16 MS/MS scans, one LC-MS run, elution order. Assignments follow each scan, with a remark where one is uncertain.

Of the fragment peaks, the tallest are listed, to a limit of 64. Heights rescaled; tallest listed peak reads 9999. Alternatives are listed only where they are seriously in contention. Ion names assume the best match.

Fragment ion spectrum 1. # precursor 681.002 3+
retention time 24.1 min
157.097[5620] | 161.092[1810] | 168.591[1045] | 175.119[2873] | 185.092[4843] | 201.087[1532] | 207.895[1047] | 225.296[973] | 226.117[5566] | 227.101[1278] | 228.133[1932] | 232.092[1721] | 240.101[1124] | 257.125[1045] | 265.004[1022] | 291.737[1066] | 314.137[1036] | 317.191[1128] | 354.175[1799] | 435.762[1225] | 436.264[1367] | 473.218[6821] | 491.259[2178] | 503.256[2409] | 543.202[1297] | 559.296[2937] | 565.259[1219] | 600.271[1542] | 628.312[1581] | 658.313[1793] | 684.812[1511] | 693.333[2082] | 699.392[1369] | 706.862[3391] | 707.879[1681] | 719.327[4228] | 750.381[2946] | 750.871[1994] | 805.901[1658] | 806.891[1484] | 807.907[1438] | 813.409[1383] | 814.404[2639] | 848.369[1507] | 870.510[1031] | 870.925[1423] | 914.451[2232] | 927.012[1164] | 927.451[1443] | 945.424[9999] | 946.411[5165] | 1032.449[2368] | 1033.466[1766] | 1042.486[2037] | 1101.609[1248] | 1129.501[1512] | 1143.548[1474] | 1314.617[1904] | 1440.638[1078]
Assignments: 157.097: b2, 175.119: y1, 228.133: b3, 491.259: y5, 628.312: y6, 684.812: y14-NH3(2+), 693.333: y14(2+), 806.891: y17(2+), 813.409: y8, 914.451: y9, 1042.486: y10, 1143.548: y11, 1314.617: y13
Best candidate: VGAAEAGVAGNTQTGQHTAGSR isolated at M+1
Est. probability: 0.99
Modified residues: none | Share of listed intensity explained: 22% | Taxon: Cupriavidus metallidurans | Residues the ladder does not order: V1-G2, A4-E5, A6-V8, G10-N11, G15-Q16, T18-S21

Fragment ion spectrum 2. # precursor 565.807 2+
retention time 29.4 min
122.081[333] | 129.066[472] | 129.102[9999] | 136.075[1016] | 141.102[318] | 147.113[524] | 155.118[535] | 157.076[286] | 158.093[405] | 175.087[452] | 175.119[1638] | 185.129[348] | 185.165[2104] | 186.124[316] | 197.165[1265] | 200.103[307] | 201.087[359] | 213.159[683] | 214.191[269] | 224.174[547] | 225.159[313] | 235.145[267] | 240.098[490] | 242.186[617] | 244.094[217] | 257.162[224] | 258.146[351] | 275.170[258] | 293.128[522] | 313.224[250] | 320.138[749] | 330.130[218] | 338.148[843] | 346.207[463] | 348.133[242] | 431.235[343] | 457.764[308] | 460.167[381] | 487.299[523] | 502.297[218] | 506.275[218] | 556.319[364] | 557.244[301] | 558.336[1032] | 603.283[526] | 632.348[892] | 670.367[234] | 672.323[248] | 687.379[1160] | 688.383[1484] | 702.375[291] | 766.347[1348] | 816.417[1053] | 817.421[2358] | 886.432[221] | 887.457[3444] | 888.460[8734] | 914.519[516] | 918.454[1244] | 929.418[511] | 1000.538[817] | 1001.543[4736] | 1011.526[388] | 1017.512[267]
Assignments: 129.102: y1-H2O, 147.113: y1, 185.165: a2, 213.159: b2, 257.162: y2-H2O, 258.146: y2-NH3, 275.170: y2, 346.207: y3, 672.323: b6, 702.375: y6, 918.454: y8, 1017.512: y9
Best candidate: IVTDDQIAQK
Est. probability: 0.90
Modified residues: none | Share of listed intensity explained: 27% | Taxon: Cupriavidus metallidurans | Residues the ladder does not order: T3-D4, D5-Q6

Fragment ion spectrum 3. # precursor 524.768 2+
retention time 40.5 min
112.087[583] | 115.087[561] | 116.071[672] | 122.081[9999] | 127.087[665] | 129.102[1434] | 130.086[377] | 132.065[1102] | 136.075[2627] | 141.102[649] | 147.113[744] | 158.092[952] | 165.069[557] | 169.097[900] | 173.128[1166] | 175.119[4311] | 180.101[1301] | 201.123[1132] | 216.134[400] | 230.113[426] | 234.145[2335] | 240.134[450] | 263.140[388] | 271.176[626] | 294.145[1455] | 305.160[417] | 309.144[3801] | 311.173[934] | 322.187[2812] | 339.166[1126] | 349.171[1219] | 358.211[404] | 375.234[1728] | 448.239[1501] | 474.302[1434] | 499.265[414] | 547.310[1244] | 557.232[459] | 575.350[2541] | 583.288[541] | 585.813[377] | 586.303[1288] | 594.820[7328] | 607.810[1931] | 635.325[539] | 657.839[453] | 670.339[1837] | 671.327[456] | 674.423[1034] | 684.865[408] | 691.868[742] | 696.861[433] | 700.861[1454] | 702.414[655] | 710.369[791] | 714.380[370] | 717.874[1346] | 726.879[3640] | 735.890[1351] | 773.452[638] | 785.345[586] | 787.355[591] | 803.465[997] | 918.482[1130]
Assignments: 129.102: y1-H2O, 130.086: y1-NH3, 136.075: Imm-Y, 147.113: y1, 216.134: y2-H2O, 234.145: y2, 311.173: a3, 339.166: b3, 349.171: y3, 448.239: y4, 547.310: y5, 583.288: b5-H2O, 710.369: y6
Best candidate: [Glu->pyro-Glu]-ENIYVVDSK
Est. probability: 0.75
Other candidates: anything else (0.25)

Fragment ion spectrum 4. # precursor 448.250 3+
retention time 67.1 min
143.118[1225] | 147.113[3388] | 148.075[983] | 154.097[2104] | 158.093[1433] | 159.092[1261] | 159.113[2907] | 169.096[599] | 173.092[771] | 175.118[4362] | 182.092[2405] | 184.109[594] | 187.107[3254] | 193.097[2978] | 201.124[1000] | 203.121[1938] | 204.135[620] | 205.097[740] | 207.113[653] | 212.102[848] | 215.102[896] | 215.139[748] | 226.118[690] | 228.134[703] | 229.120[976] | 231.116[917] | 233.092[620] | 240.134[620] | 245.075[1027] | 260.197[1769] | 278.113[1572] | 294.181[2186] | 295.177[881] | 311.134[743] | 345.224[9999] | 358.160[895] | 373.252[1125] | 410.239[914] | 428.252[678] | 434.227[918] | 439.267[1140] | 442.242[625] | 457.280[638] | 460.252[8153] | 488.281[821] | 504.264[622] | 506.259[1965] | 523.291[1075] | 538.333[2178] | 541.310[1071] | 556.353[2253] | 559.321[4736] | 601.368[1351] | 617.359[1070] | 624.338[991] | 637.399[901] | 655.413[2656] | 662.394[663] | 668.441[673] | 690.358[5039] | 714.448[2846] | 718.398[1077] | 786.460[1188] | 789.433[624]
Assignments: 147.113: y1, 159.092: Imm-W, 184.109: a2, 212.102: b2, 260.197: y2, 439.267: b4, 442.242: prec-H2O(3+), 504.264: y4, 718.398: y6
Best candidate: PNKVWTLDEIK
Est. probability: 0.80
Other candidates: anything else (0.20)

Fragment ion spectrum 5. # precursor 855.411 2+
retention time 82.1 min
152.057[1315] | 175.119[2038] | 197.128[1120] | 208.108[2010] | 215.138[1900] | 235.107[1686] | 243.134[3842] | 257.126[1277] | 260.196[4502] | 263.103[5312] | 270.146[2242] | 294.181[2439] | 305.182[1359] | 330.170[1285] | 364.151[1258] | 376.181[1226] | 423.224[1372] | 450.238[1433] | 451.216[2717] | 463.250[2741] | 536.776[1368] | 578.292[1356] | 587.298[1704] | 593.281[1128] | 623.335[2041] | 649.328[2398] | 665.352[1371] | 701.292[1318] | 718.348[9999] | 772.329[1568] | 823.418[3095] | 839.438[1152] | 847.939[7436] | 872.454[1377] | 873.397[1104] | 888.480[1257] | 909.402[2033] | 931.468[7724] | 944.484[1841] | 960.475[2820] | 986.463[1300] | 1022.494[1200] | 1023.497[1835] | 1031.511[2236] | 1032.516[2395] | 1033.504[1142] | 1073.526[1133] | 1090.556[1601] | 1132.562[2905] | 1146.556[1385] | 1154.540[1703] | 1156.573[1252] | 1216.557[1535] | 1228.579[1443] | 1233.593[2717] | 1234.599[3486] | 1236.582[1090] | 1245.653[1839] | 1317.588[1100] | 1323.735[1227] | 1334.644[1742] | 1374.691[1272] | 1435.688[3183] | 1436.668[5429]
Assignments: 235.107: a2, 263.103: b2, 270.146: int(TPA), 305.182: y3, 376.181: b3, 463.250: y5, 649.328: y6, 931.468: y9, 1032.516: y10, 1146.556: y11, 1216.557: y12-NH3, 1233.593: y12, 1234.599: y12+i, 1317.588: b12-NH3, 1334.644: y13
Best candidate: FDLTSNTPANWSASAK
Est. probability: 0.99
Modified residues: none | Share of listed intensity explained: 27% | Taxon: Cupriavidus metallidurans | Residues the ladder does not order: F1-D2, P8-N10, S12-A13, S14-K16

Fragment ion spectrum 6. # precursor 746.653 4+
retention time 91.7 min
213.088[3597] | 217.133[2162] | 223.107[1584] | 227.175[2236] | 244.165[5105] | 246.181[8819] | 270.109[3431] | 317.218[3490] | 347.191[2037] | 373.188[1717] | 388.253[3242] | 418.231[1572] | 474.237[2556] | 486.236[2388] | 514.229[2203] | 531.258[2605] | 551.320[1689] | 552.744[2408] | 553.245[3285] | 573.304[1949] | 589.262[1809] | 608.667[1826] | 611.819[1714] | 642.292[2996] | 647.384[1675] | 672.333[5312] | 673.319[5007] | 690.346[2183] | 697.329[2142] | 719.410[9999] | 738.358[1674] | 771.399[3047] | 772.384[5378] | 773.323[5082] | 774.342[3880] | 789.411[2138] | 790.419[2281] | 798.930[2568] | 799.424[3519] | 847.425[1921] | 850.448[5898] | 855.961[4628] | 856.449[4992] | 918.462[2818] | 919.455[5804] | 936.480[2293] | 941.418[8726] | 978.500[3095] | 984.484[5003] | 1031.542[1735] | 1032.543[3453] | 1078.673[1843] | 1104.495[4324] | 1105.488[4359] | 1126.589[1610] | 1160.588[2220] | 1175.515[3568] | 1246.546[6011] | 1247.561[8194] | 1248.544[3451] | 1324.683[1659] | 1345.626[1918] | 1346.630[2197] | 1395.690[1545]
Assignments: no ion series assigned
Best candidate: unassigned

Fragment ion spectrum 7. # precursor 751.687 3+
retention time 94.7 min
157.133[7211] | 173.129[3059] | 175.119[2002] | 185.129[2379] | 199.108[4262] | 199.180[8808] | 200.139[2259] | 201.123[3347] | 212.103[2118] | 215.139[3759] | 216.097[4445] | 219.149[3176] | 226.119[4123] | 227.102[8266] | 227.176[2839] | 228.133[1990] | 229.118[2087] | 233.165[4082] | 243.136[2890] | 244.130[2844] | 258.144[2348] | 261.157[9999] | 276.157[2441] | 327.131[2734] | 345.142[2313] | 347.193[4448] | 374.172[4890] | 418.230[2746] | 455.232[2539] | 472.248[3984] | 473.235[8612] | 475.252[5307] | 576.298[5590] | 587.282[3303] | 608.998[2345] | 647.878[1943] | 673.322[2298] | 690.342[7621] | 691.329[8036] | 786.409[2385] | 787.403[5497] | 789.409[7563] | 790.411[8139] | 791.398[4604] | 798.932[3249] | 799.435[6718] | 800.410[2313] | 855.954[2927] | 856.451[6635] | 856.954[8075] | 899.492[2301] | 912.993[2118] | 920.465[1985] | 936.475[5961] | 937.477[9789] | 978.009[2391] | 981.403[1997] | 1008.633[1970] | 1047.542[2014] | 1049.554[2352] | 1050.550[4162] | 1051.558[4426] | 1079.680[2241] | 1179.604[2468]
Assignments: 244.130: y2-NH3, 261.157: y2, 374.172: b3-NH3, 473.235: y4, 587.282: y5, 787.403: y7, 1047.542: y9
Best candidate: FDKNDQMTPEFLSLNPN[Deamidated]NK
Est. probability: 0.45
Other candidates: FDKNDQMTPEFLSLN[Deamidated]PNNK (0.20); FDKN[Deamidated]DQMTPEFLSLNPNNK (0.05); anything else (0.30)
Positional isomers that this scan does not fully resolve.

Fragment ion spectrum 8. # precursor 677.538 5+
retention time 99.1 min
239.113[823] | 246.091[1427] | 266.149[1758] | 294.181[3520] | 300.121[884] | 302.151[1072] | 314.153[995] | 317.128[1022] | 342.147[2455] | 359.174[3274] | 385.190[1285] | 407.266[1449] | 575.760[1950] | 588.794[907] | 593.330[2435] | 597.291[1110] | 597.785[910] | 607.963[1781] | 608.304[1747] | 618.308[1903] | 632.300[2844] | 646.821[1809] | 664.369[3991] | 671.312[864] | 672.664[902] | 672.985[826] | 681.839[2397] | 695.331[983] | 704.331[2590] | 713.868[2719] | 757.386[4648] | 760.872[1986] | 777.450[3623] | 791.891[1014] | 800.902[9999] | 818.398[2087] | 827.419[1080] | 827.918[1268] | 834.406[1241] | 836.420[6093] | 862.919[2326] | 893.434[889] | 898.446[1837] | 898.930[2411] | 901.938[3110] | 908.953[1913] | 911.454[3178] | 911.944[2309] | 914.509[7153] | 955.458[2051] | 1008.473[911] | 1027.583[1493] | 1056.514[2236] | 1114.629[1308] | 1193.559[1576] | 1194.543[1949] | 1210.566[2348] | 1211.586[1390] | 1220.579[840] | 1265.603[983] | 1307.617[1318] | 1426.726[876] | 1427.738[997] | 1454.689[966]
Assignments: 300.121: b3, 302.151: int(PGF), 575.760: b12(2+), 597.291: y10(2+), 607.963: y16(3+), 632.300: b13(2+), 646.821: y11(2+), 671.312: b7, 681.839: b14(2+), 695.331: y12-H2O(2+), 704.331: y12(2+), 760.872: y13(2+), 818.398: y7, 834.406: y14(2+), 862.919: y15(2+), 911.454: y16(2+), 955.458: y8, 1056.514: y9, 1193.559: y10
Best candidate: PDSASNVVEGHGLVLSPGFIDVHTHDDTNVVR
Est. probability: 0.90
Modified residues: none | Share of listed intensity explained: 26% | Taxon: Cupriavidus metallidurans | Residues the ladder does not order: P1-S3, A4-V7, V8-G12, L15-S16, D26-R32

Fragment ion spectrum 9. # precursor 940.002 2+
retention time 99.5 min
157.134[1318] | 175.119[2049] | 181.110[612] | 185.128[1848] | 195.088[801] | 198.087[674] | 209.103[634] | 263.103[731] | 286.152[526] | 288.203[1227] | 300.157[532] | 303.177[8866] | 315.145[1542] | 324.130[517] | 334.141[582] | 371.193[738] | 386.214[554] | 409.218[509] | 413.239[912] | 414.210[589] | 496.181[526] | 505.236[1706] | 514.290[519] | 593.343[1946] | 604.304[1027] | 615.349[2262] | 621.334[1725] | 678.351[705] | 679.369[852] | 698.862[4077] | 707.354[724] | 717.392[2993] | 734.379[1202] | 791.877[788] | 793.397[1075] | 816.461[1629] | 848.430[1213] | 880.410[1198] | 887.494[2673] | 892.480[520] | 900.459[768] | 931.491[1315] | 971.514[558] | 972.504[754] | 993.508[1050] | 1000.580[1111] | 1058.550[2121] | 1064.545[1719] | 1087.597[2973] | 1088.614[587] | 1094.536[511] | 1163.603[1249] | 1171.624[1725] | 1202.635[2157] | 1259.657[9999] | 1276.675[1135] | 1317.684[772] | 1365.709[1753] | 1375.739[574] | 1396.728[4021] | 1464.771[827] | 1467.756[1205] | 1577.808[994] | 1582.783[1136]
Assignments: 175.119: y1, 288.203: y2, 315.145: b3, 414.210: b4, 514.290: y4, 615.349: y5, 679.369: a7, 707.354: b7, 971.514: y9, 1058.550: y10, 1171.624: y11, 1365.709: y13, 1464.771: y14
Best candidate: AWGVVGHLSAVADTPELR isolated at M+1
Est. probability: 0.99
Modified residues: none | Share of listed intensity explained: 17% | Taxon: Cupriavidus metallidurans | Residues the ladder does not order: A1-G3, G6-H7, A10-D13, P15-E16

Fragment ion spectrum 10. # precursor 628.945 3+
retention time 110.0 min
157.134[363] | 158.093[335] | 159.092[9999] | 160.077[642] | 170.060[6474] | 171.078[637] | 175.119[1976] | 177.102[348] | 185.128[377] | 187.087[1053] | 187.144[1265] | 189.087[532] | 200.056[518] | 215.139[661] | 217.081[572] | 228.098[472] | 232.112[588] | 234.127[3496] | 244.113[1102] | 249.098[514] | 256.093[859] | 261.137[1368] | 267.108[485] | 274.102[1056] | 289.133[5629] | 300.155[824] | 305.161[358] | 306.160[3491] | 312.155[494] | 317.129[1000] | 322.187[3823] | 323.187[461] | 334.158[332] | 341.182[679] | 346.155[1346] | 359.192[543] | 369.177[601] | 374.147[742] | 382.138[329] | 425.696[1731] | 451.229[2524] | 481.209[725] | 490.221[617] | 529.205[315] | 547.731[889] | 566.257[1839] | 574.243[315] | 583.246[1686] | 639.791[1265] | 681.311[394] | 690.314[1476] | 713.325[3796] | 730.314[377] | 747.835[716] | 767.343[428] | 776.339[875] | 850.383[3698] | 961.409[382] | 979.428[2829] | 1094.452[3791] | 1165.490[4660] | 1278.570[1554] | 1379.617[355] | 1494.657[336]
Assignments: 157.134: int(LA-CO), 158.093: y1-NH3, 159.092: Imm-W, 175.119: y1, 185.128: int(LA), 187.144: int(TL-CO), 189.087: int(N[Deamidated]T-CO), 215.139: int(TL), 217.081: int(N[Deamidated]T), 249.098: int(EH-H2O), 256.093: int(GN[Deamidated]T-H2O), 267.108: int(EH), 274.102: int(GN[Deamidated]T), 300.155: int(LAD), 305.161: y2-NH3, 306.160: a2, 322.187: y2, 334.158: b2, 382.138: int(DEH), 425.696: y6(2+), 451.229: y3, 481.209: y7-H2O(2+), 490.221: y7(2+), 529.205: int(DEHF), 547.731: y8(2+), 566.257: y4, 574.243: y9-H2O(2+), 583.246: y9(2+), 639.791: y10(2+), 681.311: y11-H2O(2+), 690.314: y11(2+), 713.325: y5, 747.835: y12(2+), 776.339: y13(2+), 850.383: y6, 961.409: y7-H2O, 979.428: y7, 1094.452: y8, 1165.490: y9, 1278.570: y10, 1379.617: y11, 1494.657: y12
Best candidate: WFGN[Deamidated]TLADEHFDEFR
Est. probability: 0.99
Modified residues: deamidation on N4 | Share of listed intensity explained: 69% | Taxon: Cupriavidus metallidurans | Residues the ladder does not order: W1-F2

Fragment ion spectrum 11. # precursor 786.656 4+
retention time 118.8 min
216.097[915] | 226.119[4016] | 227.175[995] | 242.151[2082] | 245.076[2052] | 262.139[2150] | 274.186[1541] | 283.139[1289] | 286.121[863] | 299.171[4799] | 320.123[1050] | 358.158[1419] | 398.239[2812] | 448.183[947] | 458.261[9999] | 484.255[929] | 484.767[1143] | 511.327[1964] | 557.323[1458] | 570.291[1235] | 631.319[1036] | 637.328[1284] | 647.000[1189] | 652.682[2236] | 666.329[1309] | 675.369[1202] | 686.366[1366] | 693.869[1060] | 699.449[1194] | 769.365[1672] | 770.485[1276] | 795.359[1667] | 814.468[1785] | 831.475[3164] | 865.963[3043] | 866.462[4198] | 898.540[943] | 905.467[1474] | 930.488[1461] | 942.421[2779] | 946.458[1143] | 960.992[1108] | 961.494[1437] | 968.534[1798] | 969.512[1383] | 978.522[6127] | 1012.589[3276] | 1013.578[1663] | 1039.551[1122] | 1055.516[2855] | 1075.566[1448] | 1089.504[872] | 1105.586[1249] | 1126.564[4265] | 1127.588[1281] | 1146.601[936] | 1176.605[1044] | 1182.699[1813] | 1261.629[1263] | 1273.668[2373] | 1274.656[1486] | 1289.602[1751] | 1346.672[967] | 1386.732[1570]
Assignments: 242.151: b3, 274.186: y2, 283.139: int(PQG), 358.158: int(DEL), 484.767: y8(2+), 570.291: int(PQGSTV), 637.328: y11(2+), 652.682: y18(3+), 675.369: y5, 693.869: y12(2+), 831.475: y7, 865.963: y16(2+), 866.462: y16(2+)+i, 968.534: y8, 969.512: y18-H2O(2+), 978.522: y18(2+), 1039.551: y9, 1089.504: b10, 1273.668: y11, 1386.732: y12
Best candidate: GAIFVDELDEVPQGSTVIFSAHGVSK[Carbamidomethyl]EVR
Est. probability: 0.35
Other candidates: anything else (0.65)

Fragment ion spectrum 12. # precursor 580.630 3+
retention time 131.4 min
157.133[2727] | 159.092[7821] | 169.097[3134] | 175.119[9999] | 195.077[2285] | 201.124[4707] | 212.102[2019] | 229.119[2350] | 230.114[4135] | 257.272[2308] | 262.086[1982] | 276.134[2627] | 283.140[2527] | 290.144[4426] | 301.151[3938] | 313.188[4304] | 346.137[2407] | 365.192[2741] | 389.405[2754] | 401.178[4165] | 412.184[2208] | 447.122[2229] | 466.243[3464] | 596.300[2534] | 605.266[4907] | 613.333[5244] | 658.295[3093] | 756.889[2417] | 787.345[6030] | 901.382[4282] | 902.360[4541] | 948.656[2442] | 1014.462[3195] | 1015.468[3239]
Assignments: 159.092: Imm-W, 175.119: y1, 212.102: b2-H2O, 230.114: b2, 283.140: b3-H2O, 290.144: y2, 301.151: b3, 313.188: int(QAL), 401.178: y3-H2O, 596.300: b6-NH3, 605.266: y4, 613.333: b6, 658.295: y5-H2O, 787.345: y6-NH3, 901.382: y7, 1014.462: y8, 1015.468: y8+i
Best candidate: TQALQALID[Dehydrated]QAWEDR
Est. probability: 0.45
Other candidates: TQALQALIDQAWE[Dehydrated]DR (0.30); TQALQALIDQAWED[Dehydrated]R (0.05); anything else (0.20)
Positional isomers that this scan does not fully resolve.
Taxon: Cupriavidus metallidurans

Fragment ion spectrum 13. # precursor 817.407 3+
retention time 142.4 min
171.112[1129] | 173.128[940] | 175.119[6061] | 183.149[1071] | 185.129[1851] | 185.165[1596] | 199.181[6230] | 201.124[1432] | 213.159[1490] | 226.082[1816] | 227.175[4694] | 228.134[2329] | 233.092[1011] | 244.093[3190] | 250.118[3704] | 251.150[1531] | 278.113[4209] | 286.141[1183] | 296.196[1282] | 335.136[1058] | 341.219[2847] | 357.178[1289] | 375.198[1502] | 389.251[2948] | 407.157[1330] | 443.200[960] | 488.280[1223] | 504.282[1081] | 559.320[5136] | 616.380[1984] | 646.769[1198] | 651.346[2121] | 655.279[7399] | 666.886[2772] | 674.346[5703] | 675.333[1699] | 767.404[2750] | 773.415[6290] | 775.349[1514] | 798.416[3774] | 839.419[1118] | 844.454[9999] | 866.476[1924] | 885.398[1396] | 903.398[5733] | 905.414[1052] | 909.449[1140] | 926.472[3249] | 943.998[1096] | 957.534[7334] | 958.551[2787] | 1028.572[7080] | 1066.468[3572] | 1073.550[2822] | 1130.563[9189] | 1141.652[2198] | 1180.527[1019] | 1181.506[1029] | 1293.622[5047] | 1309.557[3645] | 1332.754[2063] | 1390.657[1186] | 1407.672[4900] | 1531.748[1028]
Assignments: 171.112: int(AV), 175.119: y1, 185.129: int(LA), 226.082: int(NE-H2O), 244.093: int(NE), 250.118: int(YN-CO), 251.150: b2, 278.113: int(YN), 286.141: int(AVD), 357.178: int(NEL), 375.198: y3, 407.157: int(YNE), 443.200: b7-H2O(2+), 488.280: y4, 559.320: y5, 646.769: b10-NH3(2+), 655.279: b10(2+), 674.346: y6, 773.415: y7, 775.349: b6, 844.454: y8, 885.398: b7-H2O, 903.398: b7, 957.534: y9, 1028.572: y10, 1066.468: b8, 1141.652: y11, 1309.557: b10
Best candidate: HLM[Oxidation]FETQYNELALAVDAIAER
Est. probability: 0.99
Modified residues: oxidation on M3 | Share of listed intensity explained: 54% | Taxon: Cupriavidus metallidurans | Residues the ladder does not order: H1-L2, M3-T6, N9-E10, A19-E20

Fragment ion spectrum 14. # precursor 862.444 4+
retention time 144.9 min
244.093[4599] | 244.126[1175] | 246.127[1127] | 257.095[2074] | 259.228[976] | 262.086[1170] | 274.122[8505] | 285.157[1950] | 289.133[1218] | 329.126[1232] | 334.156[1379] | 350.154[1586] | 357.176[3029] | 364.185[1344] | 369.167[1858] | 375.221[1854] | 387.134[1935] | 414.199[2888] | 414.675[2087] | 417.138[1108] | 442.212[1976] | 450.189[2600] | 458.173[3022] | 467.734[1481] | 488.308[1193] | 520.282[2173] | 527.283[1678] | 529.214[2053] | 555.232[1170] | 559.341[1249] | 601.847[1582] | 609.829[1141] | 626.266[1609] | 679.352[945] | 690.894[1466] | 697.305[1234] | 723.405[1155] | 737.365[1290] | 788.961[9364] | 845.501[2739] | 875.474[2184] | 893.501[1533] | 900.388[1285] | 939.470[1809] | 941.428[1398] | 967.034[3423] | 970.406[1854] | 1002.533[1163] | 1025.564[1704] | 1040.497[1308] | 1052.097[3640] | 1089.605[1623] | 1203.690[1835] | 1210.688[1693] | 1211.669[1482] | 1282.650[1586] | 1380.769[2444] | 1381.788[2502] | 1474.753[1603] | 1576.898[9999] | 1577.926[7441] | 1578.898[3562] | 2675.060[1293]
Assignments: 244.126: y2-H2O, 246.127: a2, 274.122: b2, 285.157: int(GIN), 329.126: int(C[Carbamidomethyl]PA), 357.176: int(INE), 375.221: y3, 387.134: int(PC[Carbamidomethyl]E), 414.199: int(GINE), 442.212: b4, 458.173: int(APC[Carbamidomethyl]E), 488.308: y4, 559.341: y5, 690.894: y12(2+), 788.961: y14(2+), 845.501: y15(2+), 967.034: y17(2+), 970.406: b9, 1002.533: y27(3+), 1025.564: y9, 1052.097: y19(2+), 1210.688: y10, 1380.769: y12, 1576.898: y14
Best candidate: IC[Carbamidomethyl]PAPC[Carbamidomethyl]EAAC[Carbamidomethyl]TLGINELPVGIK[Carbamidomethyl]SIEHAIIDK
Est. probability: 0.40
Other candidates: anything else (0.60)

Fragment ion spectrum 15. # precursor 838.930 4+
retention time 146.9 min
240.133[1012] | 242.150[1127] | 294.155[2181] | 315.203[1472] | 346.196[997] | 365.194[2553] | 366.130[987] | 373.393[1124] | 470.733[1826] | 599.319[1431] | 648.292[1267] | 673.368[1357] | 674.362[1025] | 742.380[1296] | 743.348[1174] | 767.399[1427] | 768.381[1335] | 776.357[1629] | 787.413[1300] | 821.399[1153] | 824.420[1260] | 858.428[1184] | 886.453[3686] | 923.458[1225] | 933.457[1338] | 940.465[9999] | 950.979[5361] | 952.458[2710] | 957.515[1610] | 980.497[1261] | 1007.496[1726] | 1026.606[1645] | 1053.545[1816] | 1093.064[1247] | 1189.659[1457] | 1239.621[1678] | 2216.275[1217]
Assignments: 242.150: int(QL), 294.155: b3, 365.194: b4, 470.733: y8(2+), 824.420: y28(4+), 886.453: b16(2+), 933.457: b9-NH3, 940.465: y8, 950.979: b17(2+), 1007.496: b18(2+), 1053.545: y9, 1239.621: y10
Best candidate: GHVALAQLC[Carbamidomethyl]IDHLDLDELVWIPTGHSWQK isolated at M+1
Est. probability: 0.90
Modified residues: carbamidomethylation on C9 | Share of listed intensity explained: 51% | Taxon: Cupriavidus metallidurans | Residues the ladder does not order: H2-V3, L5-D16, P22-K29

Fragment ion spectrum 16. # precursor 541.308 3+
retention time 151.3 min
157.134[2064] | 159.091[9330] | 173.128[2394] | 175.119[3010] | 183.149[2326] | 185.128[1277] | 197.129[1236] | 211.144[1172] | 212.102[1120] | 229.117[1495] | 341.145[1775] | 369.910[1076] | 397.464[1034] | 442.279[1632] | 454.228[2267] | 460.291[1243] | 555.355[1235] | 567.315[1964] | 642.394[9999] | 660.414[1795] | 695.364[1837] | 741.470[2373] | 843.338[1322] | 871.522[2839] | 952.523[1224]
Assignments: no ion series assigned
Best candidate: not identified

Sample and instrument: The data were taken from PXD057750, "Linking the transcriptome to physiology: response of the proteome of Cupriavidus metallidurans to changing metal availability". Sample source (organism): Cupriavidus metallidurans CH34. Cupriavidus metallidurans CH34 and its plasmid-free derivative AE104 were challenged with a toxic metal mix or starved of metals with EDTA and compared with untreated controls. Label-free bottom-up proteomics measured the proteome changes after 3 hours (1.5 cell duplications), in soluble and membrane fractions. Sample details: medium: Tris-buffered mineral salt medium with sodium gluconate. Protease: trypsin. The peptide ions were fragmented by HCD; the mass spectrometer was Orbitrap Exploris 480.